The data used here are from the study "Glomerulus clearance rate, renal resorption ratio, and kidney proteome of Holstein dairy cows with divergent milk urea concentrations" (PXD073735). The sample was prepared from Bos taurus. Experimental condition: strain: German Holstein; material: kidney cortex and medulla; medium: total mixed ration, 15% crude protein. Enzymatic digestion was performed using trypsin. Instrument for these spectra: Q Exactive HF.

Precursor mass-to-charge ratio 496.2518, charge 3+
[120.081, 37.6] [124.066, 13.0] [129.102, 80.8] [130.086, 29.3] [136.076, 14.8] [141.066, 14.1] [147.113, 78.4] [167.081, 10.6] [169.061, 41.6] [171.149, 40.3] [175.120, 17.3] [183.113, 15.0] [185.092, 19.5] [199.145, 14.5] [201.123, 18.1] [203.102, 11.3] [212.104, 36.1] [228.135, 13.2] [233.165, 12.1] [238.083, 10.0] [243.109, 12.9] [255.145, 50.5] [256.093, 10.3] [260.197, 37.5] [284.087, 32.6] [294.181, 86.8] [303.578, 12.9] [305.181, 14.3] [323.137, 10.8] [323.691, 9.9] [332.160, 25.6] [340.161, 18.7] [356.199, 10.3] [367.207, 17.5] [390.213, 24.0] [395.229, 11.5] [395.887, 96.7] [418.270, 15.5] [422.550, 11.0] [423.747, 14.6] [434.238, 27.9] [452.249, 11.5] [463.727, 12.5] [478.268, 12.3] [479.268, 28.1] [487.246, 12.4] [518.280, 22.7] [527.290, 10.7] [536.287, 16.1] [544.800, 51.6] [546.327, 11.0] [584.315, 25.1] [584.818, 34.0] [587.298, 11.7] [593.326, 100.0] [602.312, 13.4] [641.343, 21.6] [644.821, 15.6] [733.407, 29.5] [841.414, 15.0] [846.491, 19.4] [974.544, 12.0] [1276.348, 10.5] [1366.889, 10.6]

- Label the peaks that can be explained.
  147.113 = y_1 +K | 260.197 = y_2 +L | 518.280 = y_4 +EE | 323.691 = y_5(2+) +K | 733.407 = y_6 +S | 367.207 = y_6(2+) | 846.491 = y_7 +L | 423.747 = y_7(2+) | 974.544 = y_8 +Q | 544.800 = y_9(2+) +N | 593.326 = y_10(2+) +P | 395.887 = y_10(3+) | 129.102 = y_1-18 | 130.086 = y_1-17 | 479.268 = y_8-17(2+) | 536.287 = y_9-17(2+) | 584.315 = y_10-18(2+) | 584.818 = y_10-17(2+) | 169.061 = b_2-18 | 284.087 = b_3-18 | 340.161 = internal PNQ

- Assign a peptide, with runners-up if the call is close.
  EGDPNQLSKEELK
Match confidence: secure